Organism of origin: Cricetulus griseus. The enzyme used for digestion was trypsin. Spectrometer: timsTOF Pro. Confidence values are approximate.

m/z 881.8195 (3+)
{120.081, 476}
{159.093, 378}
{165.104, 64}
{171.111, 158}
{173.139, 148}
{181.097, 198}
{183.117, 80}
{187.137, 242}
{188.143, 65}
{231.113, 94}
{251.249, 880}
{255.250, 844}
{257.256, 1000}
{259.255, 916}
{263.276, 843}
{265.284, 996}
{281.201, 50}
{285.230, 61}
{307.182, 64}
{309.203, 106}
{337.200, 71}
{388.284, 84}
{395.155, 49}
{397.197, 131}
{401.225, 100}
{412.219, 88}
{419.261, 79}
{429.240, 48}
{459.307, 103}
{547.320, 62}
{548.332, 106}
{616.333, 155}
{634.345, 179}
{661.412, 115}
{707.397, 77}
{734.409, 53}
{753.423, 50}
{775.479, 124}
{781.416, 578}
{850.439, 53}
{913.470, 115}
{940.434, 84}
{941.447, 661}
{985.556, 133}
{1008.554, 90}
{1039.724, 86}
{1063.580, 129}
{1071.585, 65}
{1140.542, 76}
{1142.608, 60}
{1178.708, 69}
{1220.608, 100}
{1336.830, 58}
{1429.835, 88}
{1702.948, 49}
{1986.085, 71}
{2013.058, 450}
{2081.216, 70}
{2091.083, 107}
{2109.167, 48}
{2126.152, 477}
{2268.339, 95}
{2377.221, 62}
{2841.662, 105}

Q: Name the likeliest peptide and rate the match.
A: [TMTpro]-NQSFC[Carbamidomethyl]PTVNLDK[TMTpro]LWTLV
Estimated confidence: confident, 99%
Alternative assignments: none

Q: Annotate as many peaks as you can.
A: b(5) = 941.447, b(4) = 781.416, b(13) = 2126.152, immonium F = 120.081, b(12) = 2013.058, immonium W = 159.093, b(3) = 634.345, b(3)-H2O = 616.333, b(13) 2+ = 1063.580, b(8)-H2O = 1220.608, PTVN internal = 412.219, b(1) = 419.261, y(7) = 1178.708, b(2) = 547.320, a(4) = 753.423